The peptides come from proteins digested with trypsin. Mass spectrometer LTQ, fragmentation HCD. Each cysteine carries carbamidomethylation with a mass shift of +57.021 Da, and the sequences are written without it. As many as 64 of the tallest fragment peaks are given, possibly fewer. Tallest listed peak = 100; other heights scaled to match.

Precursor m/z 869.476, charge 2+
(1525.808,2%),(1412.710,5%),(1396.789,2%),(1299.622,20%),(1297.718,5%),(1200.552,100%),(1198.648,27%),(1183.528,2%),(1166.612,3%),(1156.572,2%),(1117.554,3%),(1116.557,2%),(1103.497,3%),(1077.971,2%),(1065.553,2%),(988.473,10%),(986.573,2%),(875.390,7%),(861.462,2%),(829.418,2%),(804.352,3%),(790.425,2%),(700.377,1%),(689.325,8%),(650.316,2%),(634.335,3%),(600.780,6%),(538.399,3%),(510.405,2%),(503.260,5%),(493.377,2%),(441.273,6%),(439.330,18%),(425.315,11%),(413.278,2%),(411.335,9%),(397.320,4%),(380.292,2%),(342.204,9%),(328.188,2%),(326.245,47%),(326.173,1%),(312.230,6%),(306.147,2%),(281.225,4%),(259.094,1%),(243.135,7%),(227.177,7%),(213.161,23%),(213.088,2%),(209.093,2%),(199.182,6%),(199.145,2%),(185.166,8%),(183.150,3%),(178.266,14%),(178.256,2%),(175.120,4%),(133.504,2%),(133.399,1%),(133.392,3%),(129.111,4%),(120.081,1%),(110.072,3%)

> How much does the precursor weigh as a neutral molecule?
(m/z − 1.00728) × 2 = 1736.937 Da.

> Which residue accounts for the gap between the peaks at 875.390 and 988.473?
Gap: 113.083 | Match: leucine or isoleucine (L/I) | Residue mass: 113.084

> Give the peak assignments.
175.120: y1 | 503.260: y4 | 689.325: y6 | 804.352: y7 | 875.390: y8 | 988.473: y9 | 1103.497: y10 | 1200.552: y11 | 600.780: y11++ | 1299.622: y12 | 650.316: y12++ | 1412.710: y13 | 213.161: b2 | 326.245: b3 | 439.330: b4 | 538.399: b5 | 1183.528: y11-NH3 | 185.166: a2 | 411.335: a4 | 510.405: a5 | 199.182: int(LI-CO) | 213.088: int(PD) | 227.177: int(LI) | 326.173: int(PDI) | 425.315: int(VLIV)

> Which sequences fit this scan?
LVLIVPDIADADEQAR
Match probability: 99%

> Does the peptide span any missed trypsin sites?
No missed cleavages.

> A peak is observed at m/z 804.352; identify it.
You are looking at y7 at m/z 804.352, which corresponds to the last 7 residues (DADEQAR), charge 1+.

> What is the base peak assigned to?
Peak m/z 1200.552 -> y11: the last 11 residues (PDIADADEQAR), charge 1+.

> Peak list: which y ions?
y1, y4, y6, y7, y8, y9, y10, y11, y12 and y13.